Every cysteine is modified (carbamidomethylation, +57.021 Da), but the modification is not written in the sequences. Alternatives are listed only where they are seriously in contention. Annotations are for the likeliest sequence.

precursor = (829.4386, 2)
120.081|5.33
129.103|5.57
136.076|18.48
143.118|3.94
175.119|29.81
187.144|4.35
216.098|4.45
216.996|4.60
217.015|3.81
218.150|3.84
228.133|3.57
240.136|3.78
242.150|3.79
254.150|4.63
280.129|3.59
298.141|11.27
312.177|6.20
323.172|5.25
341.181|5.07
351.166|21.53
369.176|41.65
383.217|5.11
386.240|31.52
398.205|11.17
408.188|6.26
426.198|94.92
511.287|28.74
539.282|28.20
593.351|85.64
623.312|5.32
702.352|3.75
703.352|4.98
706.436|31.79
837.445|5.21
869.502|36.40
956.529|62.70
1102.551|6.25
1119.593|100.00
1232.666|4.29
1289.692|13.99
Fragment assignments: 175.119 = y1+ +R | 312.177 = y2+ +H | 383.217 = y3+ +A | 593.351 = y5+ +PL | 706.436 = y6+ +L | 869.502 = y7+ +Y | 956.529 = y8+ +S | 1119.593 = y9+ +Y | 1232.666 = y10+ +I | 1289.692 = y11+ +G | 298.141 = b3+ +[-17.0265]-QVS | 369.176 = b4+ +A | 426.198 = b5+ +G | 539.282 = b6+ +I | 702.352 = b7+ +Y | 280.129 = b3-H2O+ | 351.166 = b4-H2O+ | 408.188 = b5-H2O+ | 341.181 = a4+ | 398.205 = a5+ | 511.287 = a6+ | 216.098 = int(SAG) | 242.150 = int(AGI) | 136.076 = immonium Y
Proposed sequence: [-17.0265]-QVSAGIYSYLPLAHR
Assignment confidence: firm
PTMs: cyclisation to pyroglutamate on the N-terminus | Chemical formula: C77H116N20O21 | Share of listed intensity explained: 87% | Bond coverage: 11 of 14 | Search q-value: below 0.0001 | Source protein: Proline--tRNA ligase (proS, Q8DSJ9) | Location: 34-48 | Protein's organism: Streptococcus mutans | Neutral mass: 1656.863 Da | Residues whose order the peaks leave open: Q1-S3, P11-L12

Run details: The biological material was derived from Streptococcus mutans serotype C. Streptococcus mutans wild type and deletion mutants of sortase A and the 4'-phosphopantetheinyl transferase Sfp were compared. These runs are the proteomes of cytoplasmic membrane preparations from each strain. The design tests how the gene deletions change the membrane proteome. Sample conditions: material: cytoplasmic membrane; medium: Terleckyj defined medium; genotype: sfp deletion. Proteolysis: trypsin. Which instrument? Q Exactive HF.